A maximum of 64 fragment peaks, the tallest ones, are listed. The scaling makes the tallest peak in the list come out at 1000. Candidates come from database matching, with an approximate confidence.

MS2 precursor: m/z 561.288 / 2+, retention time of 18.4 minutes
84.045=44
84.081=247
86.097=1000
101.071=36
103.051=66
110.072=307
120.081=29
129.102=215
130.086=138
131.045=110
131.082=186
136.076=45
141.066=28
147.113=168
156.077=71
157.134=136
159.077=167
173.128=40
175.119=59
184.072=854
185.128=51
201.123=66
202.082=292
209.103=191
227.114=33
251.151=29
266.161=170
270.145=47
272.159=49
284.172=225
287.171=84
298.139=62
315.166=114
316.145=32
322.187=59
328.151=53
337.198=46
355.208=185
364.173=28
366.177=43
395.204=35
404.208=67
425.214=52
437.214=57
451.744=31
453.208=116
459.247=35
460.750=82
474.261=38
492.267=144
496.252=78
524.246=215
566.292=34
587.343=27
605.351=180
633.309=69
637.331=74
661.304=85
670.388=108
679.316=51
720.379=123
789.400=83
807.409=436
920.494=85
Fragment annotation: [(84.081, "imm(K-NH3)"), (86.097, "imm(L/I)"), (103.051, "a1"), (110.072, "imm(H)"), (129.102, "y1-H2O"), (130.086, "y1-NH3"), (131.045, "b1"), (147.113, "y1"), (157.134, "internal AL-CO"), (173.128, "internal LS-CO"), (184.072, "b2-H2O"), (185.128, "internal AL"), (201.123, "internal LS"), (202.082, "b2"), (209.103, "internal HA"), (251.151, "internal LH"), (266.161, "y2-H2O"), (272.159, "internal ALS"), (284.172, "y2"), (287.171, "a3"), (315.166, "b3"), (322.187, "internal LHA"), (337.198, "y3-H2O"), (355.208, "y3"), (366.177, "internal DLH"), (395.204, "y7-H2O++"), (404.208, "y7++"), (437.214, "internal DLHA"), (451.744, "y8-H2O++"), (453.208, "internal SDLH"), (459.247, "internal LHAH"), (460.750, "y8++"), (492.267, "y4"), (605.351, "y5"), (720.379, "y6"), (789.400, "y7-H2O"), (807.409, "y7"), (920.494, "y8")]
Sequence: [Carbamyl]-SALSDLHAHK, 0.99
Matched intensity: 78%; Bond coverage: 9 of 9

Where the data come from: Species: Homo sapiens. Sample details: material: lung tissue; clinical group: adjacent non-tumor lung; method: label-free LC-MS/MS, Q Exactive, basic reversed-phase fractionation; fraction: bRPLC fraction 06. Dissociation method: HCD.